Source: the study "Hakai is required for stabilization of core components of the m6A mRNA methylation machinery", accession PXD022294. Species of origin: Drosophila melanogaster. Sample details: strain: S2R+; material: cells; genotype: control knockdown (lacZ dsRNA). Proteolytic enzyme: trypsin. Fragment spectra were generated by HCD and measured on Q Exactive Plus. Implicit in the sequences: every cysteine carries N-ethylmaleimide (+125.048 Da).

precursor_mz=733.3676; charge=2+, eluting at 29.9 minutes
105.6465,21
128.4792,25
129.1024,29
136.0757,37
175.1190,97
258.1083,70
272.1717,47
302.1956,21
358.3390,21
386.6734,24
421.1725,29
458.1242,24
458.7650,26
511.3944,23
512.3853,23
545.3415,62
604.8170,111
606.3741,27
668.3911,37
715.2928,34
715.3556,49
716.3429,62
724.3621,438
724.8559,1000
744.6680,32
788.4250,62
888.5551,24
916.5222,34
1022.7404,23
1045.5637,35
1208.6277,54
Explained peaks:
mz,ion
175.12,y1
545.34,y4
788.43,y6
916.52,y7
458.77,y7^2
1045.56,y8
1208.63,y9
604.82,y9^2
258.11,b2
421.17,b3
724.36,p-H2O^2
724.86,p-NH3^2
136.08,Y immonium
Best candidate: QEYEKQDELKR
Posterior probability: 99%
Precursor mass error: -0.2 ppm